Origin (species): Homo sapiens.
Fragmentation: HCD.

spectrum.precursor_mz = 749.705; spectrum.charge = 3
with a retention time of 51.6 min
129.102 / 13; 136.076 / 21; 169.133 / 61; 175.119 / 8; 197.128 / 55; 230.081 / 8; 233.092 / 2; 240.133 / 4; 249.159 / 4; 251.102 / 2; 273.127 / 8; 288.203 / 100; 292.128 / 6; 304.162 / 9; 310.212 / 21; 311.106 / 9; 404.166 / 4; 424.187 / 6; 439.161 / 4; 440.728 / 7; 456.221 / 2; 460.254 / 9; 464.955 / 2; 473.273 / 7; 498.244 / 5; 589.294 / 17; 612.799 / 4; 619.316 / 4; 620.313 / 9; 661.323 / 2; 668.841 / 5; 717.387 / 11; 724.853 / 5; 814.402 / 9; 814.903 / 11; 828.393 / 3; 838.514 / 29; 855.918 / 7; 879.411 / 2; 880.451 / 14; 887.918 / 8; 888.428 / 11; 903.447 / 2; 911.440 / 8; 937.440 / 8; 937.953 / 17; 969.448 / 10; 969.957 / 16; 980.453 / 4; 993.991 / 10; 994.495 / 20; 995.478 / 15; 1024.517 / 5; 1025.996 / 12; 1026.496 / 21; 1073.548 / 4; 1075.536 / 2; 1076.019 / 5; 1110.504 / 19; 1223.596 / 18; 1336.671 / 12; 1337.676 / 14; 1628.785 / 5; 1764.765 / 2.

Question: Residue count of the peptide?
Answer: 18 residues long.

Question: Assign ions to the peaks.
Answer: 175.119 = y1 +R; 288.203 = y2 +L; 460.254 = y4 +GD; 589.294 = y5 +E; 717.387 = y6 +K; 880.451 = y7 +Y; 440.728 = y7 2+; 995.478 = y8 +D; 498.244 = y8 2+; 1110.504 = y9 +D; 1223.596 = y10 +L; 1336.671 = y11 +L; 668.841 = y11 2+; 814.402 = y13 2+ +YQ; 887.918 = y14 2+ +M[Oxidation]; 969.448 = y15 2+ +Y; 1025.996 = y16 2+ +L; 1075.536 = y17 2+ +V; 197.128 = b2 +PV; 310.212 = b3 +L; 473.273 = b4 +Y; 620.313 = b5 +M[Oxidation]; 911.440 = b7 +YQ; 1024.517 = b8 +L; 980.453 = b16 2+; 855.918 = y14-CH4SO 2+; 879.411 = y14-NH3 2+; 993.991 = y16-CH4SO 2+; 169.133 = a2; 292.128 = int. YQ; 311.106 = int. YM[Oxidation]; 424.187 = int. LYM[Oxidation]; 439.161 = int. M[Oxidation]YQ; 136.076 = imm(Y); 814.903 = y13 2+ isotope; 969.957 = y15 2+ isotope; 994.495 = y16-CH4SO 2+ isotope; 1026.496 = y16 2+ isotope; 1337.676 = y11 isotope

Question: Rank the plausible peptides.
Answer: PVLYM[Oxidation]YQLLDDYKEGDLR [firm, 99%]